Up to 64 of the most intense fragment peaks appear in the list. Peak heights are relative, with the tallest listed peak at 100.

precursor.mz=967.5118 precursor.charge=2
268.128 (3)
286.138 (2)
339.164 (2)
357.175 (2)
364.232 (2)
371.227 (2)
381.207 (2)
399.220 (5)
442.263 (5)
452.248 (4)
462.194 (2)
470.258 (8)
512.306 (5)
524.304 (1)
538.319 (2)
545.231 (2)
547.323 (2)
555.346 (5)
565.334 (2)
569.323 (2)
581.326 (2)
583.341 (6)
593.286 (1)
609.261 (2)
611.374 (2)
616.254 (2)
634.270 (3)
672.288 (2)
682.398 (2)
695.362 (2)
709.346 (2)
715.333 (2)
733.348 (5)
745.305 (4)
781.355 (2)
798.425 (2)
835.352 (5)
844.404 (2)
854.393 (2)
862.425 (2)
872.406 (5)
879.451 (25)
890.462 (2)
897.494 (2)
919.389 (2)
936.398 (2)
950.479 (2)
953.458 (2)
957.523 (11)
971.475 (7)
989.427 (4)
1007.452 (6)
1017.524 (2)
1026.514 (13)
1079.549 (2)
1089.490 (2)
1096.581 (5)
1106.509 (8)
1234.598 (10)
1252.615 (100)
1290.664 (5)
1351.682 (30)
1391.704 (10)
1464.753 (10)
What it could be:
- APSTLIVPEFPSNYTAVK | fairly confident, 90%
Chemical formula: C90H140N20O27
Bond coverage: 8 of 17
Protein match: Mitochondrial ATP synthase subunit delta (PPAR00522_LOCUS737, E6PBK6)
Location: 41-58
Observed mass: 1933.009 Da
Residues whose order the peaks leave open: A1-T4, P8-E9, P11-S12, Y14-K18
Matched peaks: 581.326: y5; 695.362: y6; 879.451: y8; 1026.514: y9; 1252.615: y11; 1351.682: y12; 1464.753: y13; 357.175: b4; 470.258: b5; 583.341: b6; 862.425: y8-NH3; 1234.598: y11-H2O; 339.164: b4-H2O; 452.248: b5-H2O; 565.334: b6-H2O; 442.263: a5; 555.346: a6; 268.128: internal-PST-H2O; 286.138: internal-PST; 399.220: internal-PSTL; 462.194: internal-PSNY; 512.306: internal-PSTLI; 611.374: internal-PSTLIV

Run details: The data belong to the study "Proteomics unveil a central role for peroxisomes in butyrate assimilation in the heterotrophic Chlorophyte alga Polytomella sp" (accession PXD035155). Sample from Polytomella sp. SAG 198.80. Sample details: strain: SAG 198.80; material: cells; medium: HAP medium with acetate (1 gC/L); time: exponential growth phase. Protease: trypsin. Measured on Q Exactive HF.